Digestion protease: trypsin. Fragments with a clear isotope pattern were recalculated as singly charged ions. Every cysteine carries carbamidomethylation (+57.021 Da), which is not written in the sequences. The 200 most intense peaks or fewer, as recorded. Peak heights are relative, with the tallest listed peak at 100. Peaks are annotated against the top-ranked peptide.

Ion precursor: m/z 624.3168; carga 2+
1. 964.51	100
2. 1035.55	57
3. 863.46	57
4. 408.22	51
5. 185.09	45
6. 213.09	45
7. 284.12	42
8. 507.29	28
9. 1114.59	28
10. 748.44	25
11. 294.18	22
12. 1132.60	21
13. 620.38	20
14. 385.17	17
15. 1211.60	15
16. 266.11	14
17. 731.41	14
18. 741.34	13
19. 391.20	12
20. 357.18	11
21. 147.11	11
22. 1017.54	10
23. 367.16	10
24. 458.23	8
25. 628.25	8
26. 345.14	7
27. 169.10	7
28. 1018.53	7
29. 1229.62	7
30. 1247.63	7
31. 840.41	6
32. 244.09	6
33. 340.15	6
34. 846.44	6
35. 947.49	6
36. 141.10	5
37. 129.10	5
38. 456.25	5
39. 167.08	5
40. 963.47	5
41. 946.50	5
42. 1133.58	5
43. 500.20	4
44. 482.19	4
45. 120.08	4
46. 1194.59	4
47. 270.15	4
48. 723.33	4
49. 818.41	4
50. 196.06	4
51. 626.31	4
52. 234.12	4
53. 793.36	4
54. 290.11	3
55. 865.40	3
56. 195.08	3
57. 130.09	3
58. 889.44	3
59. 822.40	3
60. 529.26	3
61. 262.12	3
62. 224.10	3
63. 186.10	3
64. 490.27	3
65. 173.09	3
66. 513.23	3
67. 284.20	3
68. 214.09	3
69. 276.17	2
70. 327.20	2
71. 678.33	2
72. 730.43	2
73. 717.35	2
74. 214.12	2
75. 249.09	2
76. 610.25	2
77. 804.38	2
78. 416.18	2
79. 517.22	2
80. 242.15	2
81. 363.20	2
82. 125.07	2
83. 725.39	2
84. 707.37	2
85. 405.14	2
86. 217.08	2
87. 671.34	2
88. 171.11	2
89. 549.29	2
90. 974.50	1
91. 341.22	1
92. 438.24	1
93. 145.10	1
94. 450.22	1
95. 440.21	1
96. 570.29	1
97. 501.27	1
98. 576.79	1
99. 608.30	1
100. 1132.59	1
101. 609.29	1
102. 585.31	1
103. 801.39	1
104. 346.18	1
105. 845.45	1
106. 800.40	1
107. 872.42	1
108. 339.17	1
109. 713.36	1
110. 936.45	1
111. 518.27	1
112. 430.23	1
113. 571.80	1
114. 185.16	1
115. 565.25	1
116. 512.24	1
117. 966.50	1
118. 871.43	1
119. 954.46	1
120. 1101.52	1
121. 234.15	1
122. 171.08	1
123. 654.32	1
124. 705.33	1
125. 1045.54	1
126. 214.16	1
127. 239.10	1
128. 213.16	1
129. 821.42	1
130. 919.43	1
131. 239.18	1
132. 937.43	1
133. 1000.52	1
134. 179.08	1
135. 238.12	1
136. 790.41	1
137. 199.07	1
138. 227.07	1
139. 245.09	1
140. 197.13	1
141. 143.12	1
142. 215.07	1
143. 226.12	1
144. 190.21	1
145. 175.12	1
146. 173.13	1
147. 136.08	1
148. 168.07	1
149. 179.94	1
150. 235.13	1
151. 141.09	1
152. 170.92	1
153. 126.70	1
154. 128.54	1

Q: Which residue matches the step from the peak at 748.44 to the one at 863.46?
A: Delta = 115.02; match: aspartate (D) (residue mass 115.03).

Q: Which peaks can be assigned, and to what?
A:
| m/z | ion |
|---|---|
| 147.11 | y1 |
| 294.18 | y2 |
| 408.22 | y3 |
| 507.29 | y4 |
| 620.38 | y5 |
| 748.44 | y6 |
| 863.46 | y7 |
| 964.51 | y8 |
| 1035.55 | y9 |
| 1132.60 | y10 |
| 213.09 | b2 |
| 284.12 | b3 |
| 385.17 | b4 |
| 500.20 | b5 |
| 741.34 | b7 |
| 840.41 | b8 |
| 954.46 | b9 |
| 1101.52 | b10 |
| 129.10 | y1-18 |
| 130.09 | y1-17 |
| 276.17 | y2-18 |
| 391.20 | y3-17 |
| 490.27 | y4-17 |
| 731.41 | y6-17 |
| 845.45 | y7-18 |
| 846.44 | y7-17 |
| 946.50 | y8-18 |
| 947.49 | y8-17 |
| 1017.54 | y9-18 |
| 1018.53 | y9-17 |
| 1114.59 | y10-18 |
| 195.08 | b2-18 |
| 266.11 | b3-18 |
| 367.16 | b4-18 |
| 482.19 | b5-18 |
| 610.25 | b6-18 |
| 723.33 | b7-18 |
| 822.40 | b8-18 |
| 936.45 | b9-18 |
| 937.43 | b9-17 |
| 185.09 | a2 |
| 357.18 | a4 |
| 1247.63 | precursor |
| 141.10 | internal-PA-28 |
| 145.10 | internal-AT-28 |
| 169.10 | internal-PA |
| 173.09 | internal-AT |
| 185.16 | internal-LV-28 |
| 199.07 | internal-TD-18 |
| 213.16 | internal-LV |
| 214.16 | internal-QL-28 |
| 217.08 | internal-TD |
| 234.12 | internal-NF-28 |
| 242.15 | internal-QL |
| 244.09 | internal-DQ |
| 262.12 | internal-NF |
| 270.15 | internal-PAT |
| 327.20 | internal-LVN |
| 341.22 | internal-QLV |
| 345.14 | internal-TDQ |
| 416.18 | internal-ATDQ |
| 456.25 | internal-DQLV |
| 458.23 | internal-TDQL |
| 513.23 | internal-PATDQ |
| 626.31 | internal-PATDQL |
| 120.08 | immonium F |
| 186.10 | a2 iso1 |
| 235.13 | internal-NF-28 iso1 |
| 245.09 | internal-DQ iso1 |

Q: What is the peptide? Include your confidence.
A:
* DPATDQLVNFK - near certain, 99%

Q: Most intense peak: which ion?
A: The annotation at m/z 964.51 is y8, which stands for the last 8 residues (TDQLVNFK), charge 1+.

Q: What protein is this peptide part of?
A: Catalase (LOC113495760, A0A7E5VQN8, Trichoplusia ni), residues 5 to 15.